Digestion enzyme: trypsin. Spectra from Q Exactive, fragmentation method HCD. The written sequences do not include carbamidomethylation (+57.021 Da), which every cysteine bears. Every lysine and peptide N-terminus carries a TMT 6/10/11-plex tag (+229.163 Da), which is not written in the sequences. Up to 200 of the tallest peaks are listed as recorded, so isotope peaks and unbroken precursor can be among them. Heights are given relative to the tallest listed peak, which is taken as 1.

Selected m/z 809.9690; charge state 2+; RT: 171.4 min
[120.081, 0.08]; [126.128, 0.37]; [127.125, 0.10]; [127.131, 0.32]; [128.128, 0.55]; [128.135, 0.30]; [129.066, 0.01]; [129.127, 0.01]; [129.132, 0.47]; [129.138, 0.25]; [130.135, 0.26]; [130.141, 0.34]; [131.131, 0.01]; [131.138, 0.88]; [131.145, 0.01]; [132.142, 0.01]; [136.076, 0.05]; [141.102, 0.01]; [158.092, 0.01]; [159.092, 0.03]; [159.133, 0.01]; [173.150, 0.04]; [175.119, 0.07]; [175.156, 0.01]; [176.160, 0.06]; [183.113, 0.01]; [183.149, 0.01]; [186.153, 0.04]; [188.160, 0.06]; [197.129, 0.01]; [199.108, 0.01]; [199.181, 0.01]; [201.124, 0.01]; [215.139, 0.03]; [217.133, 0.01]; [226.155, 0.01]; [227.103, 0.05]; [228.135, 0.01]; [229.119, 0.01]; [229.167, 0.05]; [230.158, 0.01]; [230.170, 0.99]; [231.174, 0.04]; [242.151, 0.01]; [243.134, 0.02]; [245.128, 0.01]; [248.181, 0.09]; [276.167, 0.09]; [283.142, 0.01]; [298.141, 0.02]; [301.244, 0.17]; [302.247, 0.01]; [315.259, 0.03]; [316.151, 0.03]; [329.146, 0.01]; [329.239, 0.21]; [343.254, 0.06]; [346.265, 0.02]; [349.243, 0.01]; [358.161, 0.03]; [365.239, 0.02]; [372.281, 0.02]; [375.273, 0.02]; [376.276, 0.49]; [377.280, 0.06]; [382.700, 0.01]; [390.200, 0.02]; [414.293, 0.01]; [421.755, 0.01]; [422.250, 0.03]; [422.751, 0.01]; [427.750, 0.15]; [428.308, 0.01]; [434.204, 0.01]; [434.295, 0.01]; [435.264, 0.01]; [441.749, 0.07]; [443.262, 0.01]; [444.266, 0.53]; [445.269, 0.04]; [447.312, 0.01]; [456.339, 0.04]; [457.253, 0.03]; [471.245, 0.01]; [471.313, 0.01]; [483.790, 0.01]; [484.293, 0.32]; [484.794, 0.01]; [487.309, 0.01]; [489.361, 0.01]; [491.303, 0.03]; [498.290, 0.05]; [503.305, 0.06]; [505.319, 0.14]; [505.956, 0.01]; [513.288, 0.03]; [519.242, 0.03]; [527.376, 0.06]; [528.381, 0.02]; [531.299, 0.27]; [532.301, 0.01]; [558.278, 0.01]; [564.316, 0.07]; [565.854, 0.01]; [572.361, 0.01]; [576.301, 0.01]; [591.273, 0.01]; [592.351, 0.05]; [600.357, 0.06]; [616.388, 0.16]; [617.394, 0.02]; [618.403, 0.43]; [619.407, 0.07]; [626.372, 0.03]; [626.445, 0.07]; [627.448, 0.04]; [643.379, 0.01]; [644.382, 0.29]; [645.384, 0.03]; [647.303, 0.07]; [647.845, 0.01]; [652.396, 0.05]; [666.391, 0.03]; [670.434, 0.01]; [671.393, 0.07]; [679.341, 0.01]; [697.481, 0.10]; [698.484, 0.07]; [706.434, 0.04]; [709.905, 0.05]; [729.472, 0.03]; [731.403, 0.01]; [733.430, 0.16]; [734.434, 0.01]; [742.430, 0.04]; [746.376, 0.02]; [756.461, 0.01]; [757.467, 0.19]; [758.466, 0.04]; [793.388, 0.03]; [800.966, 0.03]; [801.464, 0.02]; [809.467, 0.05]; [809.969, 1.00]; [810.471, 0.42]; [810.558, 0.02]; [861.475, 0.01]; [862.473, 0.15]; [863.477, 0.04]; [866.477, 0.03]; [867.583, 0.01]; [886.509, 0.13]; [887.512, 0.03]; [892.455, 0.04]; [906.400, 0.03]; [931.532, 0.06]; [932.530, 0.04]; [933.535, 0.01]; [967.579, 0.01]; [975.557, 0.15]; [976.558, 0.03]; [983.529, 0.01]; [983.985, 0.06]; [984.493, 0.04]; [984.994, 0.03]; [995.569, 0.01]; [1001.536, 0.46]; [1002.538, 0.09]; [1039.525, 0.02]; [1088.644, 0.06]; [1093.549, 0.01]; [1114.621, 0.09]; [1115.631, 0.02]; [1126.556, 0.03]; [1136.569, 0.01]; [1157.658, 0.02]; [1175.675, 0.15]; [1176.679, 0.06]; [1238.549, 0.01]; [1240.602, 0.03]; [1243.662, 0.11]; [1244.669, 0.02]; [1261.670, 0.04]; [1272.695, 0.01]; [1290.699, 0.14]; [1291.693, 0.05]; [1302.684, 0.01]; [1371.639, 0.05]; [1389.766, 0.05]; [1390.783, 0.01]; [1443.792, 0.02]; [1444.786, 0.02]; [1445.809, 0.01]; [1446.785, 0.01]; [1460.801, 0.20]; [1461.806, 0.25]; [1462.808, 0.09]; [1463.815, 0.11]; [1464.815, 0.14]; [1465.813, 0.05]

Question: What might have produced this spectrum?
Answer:
- VDSLLEN(+0.98)LEK (confidence 0.99)

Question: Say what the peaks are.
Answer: 809.969 [precursor²⁺] | 230.170 [intact tag] | 131.138 [reporter ion] | 128.128 [reporter ion] | 444.266 [b2] | 376.276 [y1] | 129.132 [reporter ion] | 1001.536 [b7] | 618.403 [y3] | 810.471 [precursor²⁺ isotope] | 126.128 [reporter ion] | 130.141 [reporter ion] | 127.131 [reporter ion] | 128.135 [reporter ion] | 644.382 [b4] | 531.299 [b3] | 130.135 [reporter ion] | 129.138 [reporter ion] | 329.239 [b1] | 757.467 [b5] | 301.244 [a1] | 616.388 [a4] | 733.430 [y4] | 1175.675 [y8] | 862.473 [y5] | 975.557 [y6] | 1290.699 [y9] | 505.319 [y2] | 886.509 [b6] | 1243.662 [b9] | 127.125 [reporter ion] | 1002.538 [b7 isotope] | 1114.621 [b8] | 619.407 [y3 isotope] | 1088.644 [y7] | 503.305 [a3] | 377.280 [y1 isotope] | 1176.679 [y8 isotope] | 1291.693 [y9 isotope] | 231.174 [intact tag isotope] | 758.466 [b5 isotope] | 863.477 [y5 isotope] | 445.269 [b2 isotope] | 626.372 [b4-H2O] | 800.966 [precursor-H2O²⁺] | 976.558 [y6 isotope] | 316.151 [int. DSL] | 358.161 [int. LEN(+0.98)] | 887.512 [b6 isotope] | 645.384 [b4 isotope] | 215.139 [int. LE-CO] | 729.472 [a5] | 513.288 [b3-H2O] | 1244.669 [b9 isotope] | 617.394 [a4 isotope] | 1157.658 [y8-H2O] | 298.141 [int. DSL-H2O] | 243.134 [int. LE] | 801.464 [precursor-H2O²⁺ isotope] | 1115.631 [b8 isotope] | 1272.695 [y9-H2O] | 183.113 [int. SL-H2O] | 734.434 [y4 isotope] | 532.301 [b3 isotope] | 132.142 [reporter ion isotope] | 129.127 [reporter ion] | 229.119 [int. N(+0.98)L] | 302.247 [a1 isotope] | 487.309 [y2-H2O] | 983.529 [b7-H2O] | 201.124 [int. SL] | 131.145 [reporter ion] | 471.245 [int. LLEN(+0.98)] | 131.131 [reporter ion]

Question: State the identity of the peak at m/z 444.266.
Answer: m/z 444.266 is due to b2, that is, the first 2 residues (VD), charge 1+.

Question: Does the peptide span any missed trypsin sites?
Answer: None present.